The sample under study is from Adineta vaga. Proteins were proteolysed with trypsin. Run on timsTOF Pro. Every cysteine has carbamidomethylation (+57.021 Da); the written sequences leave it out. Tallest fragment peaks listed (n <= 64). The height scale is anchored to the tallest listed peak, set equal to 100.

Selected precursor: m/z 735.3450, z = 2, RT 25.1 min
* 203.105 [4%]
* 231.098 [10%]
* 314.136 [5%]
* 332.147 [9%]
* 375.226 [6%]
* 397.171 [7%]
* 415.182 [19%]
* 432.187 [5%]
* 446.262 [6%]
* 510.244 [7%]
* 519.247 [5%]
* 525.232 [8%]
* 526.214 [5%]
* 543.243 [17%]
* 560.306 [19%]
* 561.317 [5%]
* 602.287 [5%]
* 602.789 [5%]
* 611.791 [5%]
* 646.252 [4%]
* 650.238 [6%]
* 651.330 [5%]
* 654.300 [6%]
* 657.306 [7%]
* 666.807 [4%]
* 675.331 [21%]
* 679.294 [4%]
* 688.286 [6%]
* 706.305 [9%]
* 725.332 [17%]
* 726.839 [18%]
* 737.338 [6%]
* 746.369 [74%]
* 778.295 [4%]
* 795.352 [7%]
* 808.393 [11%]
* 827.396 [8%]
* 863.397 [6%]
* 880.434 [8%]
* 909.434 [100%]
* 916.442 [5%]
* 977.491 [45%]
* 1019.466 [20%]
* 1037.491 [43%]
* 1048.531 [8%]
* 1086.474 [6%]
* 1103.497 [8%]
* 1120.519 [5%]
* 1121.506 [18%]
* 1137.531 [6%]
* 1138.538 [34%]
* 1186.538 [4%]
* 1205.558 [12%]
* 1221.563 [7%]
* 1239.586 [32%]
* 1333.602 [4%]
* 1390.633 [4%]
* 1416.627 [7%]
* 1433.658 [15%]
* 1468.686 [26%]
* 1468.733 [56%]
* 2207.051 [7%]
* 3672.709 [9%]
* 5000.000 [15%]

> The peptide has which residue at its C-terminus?
Residue: lysine (K).

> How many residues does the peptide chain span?
Peptide length = 13 residues.

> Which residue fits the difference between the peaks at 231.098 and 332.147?
The spacing of 101.049 matches threonine (T), whose residue mass is 101.048.

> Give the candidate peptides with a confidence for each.
TETTQYADNADLK (prob. 99%)

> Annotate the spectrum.
375.226 (y3 +DLK), 446.262 (y4 +A), 560.306 (y5 +N), 675.331 (y6 +D), 746.369 (y7 +A), 909.434 (y8 +Y), 1037.491 (y9 +Q), 519.247 (y9²⁺), 1138.538 (y10 +T), 1239.586 (y11 +T), 231.098 (b2 +TE), 332.147 (b3 +T), 795.352 (b7), 510.244 (y9-H2O²⁺), 1120.519 (y10-H2O), 1121.506 (y10-NH3), 314.136 (b3-H2O), 415.182 (b4-H2O), 543.243 (b5-H2O), 706.305 (b6-H2O), 203.105 (a2)